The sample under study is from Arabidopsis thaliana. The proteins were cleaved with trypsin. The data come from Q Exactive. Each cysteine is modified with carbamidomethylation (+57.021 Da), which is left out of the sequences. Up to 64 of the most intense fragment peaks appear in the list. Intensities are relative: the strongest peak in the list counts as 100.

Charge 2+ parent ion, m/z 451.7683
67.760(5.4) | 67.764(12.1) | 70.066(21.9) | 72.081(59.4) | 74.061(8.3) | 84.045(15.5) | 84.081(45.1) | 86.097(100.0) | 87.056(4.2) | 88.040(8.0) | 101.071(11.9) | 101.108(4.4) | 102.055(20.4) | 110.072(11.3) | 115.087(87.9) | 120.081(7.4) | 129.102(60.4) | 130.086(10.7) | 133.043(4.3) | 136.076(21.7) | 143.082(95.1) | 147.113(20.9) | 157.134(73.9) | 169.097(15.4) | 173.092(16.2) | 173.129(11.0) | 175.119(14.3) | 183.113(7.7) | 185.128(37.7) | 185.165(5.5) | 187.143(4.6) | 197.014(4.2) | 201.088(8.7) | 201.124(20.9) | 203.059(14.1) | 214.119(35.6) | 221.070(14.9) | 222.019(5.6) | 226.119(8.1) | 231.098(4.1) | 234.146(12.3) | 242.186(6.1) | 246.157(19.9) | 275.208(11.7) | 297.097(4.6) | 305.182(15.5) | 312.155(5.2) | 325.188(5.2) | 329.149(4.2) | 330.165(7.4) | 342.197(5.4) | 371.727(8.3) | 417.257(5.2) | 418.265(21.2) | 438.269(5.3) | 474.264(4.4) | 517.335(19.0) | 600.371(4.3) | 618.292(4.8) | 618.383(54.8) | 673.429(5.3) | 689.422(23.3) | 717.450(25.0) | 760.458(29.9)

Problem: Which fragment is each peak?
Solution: {"immonium V": 72.08, "immonium T": 74.06, "immonium K-NH3": 84.08, "immonium L/I": 86.10, "immonium K": 101.11, "a2": 115.09, "y1-H2O": 129.10, "y1-NH3": 130.09, "b2": 143.08, "y1": 147.11, "int(LA-CO)": 157.13, "int(AT)": 173.09, "int(TV-CO)": 173.13, "int(TV-H2O)": 183.11, "int(LA)": 185.13, "int(TV)": 201.12, "b3": 214.12, "y2": 234.15, "y3": 305.18, "y8-H2O(2+)": 371.73, "y4": 418.27, "y5": 517.34, "y6-H2O": 600.37, "y6": 618.38, "y7": 689.42, "y8": 760.46}

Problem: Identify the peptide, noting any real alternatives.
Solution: AAAATVLASK - 99%